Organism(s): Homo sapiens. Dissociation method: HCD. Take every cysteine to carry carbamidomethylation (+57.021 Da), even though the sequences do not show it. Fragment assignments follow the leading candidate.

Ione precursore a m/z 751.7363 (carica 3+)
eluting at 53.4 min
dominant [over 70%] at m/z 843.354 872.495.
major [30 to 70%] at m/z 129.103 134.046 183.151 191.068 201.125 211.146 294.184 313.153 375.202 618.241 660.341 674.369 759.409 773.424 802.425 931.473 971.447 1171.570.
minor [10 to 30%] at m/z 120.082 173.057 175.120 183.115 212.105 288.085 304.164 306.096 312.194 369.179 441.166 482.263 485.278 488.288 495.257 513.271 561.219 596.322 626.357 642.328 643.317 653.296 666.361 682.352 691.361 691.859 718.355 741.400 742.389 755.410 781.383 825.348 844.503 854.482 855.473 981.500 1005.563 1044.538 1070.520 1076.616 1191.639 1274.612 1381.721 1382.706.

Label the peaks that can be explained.
134.046	y1
191.068	y2
306.096	y3
561.219	y6
618.241	y7
843.354	y9
971.447	y10
1070.520	y11
1171.570	y12
691.361	y14^2+
211.146	b2
513.271	b5
626.357	b6
773.424	b7
872.495	b8
173.057	y2-H2O
288.085	y3-H2O
825.348	y9-H2O
682.352	y14-H2O^2+
495.257	b5-H2O
755.410	b7-H2O
854.482	b8-H2O
855.473	b8-NH3
183.151	a2
485.278	a5
844.503	a8
183.115	internal-SL-H2O
201.125	internal-SL
212.105	internal-PN
294.184	internal-PLT-H2O
312.194	internal-PLT
313.153	internal-PNT
660.341	internal-PNTSLF
120.082	immonium F
691.859	y14^2+ isotope

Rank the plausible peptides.
IPNTSLFVPLTVKPQGPSADGD (99%)

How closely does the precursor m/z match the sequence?
Calculation gives m/z 751.7302, hence an error of +8.1 ppm.